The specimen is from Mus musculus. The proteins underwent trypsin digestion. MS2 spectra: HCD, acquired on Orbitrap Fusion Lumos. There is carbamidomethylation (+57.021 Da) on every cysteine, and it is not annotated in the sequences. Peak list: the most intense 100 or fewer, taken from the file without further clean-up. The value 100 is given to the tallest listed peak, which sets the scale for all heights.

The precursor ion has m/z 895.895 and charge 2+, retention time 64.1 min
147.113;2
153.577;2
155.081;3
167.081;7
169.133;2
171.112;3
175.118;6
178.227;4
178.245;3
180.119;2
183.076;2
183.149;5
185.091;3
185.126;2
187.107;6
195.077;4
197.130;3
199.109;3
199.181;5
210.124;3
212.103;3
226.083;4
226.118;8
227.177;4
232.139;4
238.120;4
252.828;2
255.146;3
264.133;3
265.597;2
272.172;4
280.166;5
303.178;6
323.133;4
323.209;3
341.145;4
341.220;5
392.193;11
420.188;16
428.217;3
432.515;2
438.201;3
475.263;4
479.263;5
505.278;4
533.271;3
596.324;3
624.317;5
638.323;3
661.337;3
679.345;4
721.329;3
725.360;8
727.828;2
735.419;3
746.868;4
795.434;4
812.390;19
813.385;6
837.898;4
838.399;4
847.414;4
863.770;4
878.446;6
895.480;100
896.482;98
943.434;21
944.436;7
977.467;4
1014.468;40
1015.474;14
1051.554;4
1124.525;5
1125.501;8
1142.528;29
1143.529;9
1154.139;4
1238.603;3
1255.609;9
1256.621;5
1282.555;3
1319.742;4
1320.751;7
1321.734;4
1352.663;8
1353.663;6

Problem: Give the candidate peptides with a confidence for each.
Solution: EAAS(+79.97)PLQAMSSYTAAGR, probability 99%

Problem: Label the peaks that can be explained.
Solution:
175.118 → y1
183.076 → b2-H2O
232.139 → y2
303.178 → y3
341.145 → b4-H3PO4
438.201 → b5-H3PO4
475.263 → y5
638.323 → y6
679.345 → b7-H3PO4
725.360 → y7
746.868 → y15-H3PO4++
812.390 → y8
943.434 → y9
944.436 → y9 isotope
1014.468 → y10
1015.474 → y10 isotope
1124.525 → y11-H2O
1125.501 → y11-NH3
1142.528 → y11
1143.529 → y11 isotope
1255.609 → y12
1256.621 → y12 isotope
1352.663 → y13
1353.663 → y13 isotope

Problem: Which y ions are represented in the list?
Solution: y1, y2, y3, y5, y6, y7, y8, y9, y10, y11, y12 and y13.